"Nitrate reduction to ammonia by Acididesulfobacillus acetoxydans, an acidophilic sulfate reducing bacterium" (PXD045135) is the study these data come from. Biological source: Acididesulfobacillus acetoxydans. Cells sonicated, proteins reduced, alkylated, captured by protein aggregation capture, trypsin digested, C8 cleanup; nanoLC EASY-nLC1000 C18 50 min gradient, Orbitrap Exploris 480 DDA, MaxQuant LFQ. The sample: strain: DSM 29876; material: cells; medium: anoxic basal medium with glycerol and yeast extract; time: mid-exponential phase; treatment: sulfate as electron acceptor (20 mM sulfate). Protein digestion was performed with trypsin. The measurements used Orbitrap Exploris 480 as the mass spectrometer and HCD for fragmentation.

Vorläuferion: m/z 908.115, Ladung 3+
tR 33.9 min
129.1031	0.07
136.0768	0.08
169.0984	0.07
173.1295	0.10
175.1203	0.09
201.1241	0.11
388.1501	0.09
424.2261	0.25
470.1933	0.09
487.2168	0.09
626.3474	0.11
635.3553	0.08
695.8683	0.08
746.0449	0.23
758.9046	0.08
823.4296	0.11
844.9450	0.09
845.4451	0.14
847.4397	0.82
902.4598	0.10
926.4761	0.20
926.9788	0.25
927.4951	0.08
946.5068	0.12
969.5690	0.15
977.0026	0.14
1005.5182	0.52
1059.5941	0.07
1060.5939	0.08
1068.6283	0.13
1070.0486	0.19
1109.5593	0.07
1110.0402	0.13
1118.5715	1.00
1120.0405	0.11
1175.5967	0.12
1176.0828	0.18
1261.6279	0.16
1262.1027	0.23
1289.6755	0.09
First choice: VTGDNPEGTYNALEQYGRNLVGQAR
Chance of being right: 90%
PTMs: none
Explained intensity: 56%
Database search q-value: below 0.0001
From protein: Chaperone protein ClpB (clpB, A0A8S0WGE1)
Residues: 152-176
Measured neutral mass: 2721.323 Da
Fragment assignments:
m/z 175.1203: y1
m/z 695.8683: y12^2+
m/z 844.9450: y15^2+
m/z 926.4761: y16^2+
m/z 977.0026: y17^2+
m/z 1005.5182: y18^2+
m/z 1070.0486: y19^2+
m/z 1118.5715: y20^2+
m/z 1175.5967: y21^2+
m/z 1261.6279: y23^2+
m/z 201.1241: b2
m/z 487.2168: b5
m/z 1109.5593: y20-H2O^2+
m/z 1110.0402: y20-NH3^2+
m/z 470.1933: b5-NH3
m/z 173.1295: a2
m/z 902.4598: prec-NH3^3+
m/z 388.1501: int TGDN
m/z 136.0768: imm(Y)
m/z 845.4451: y15^2+ M+1
m/z 926.9788: y16^2+ M+1
Likely interfering peptide: EIARPFVGVVNSYTELVPGHMHLR, 3+, precursor 907.82. Ions: y7 847.4397, y8 946.5068, y9 1059.5941, b10 1068.6283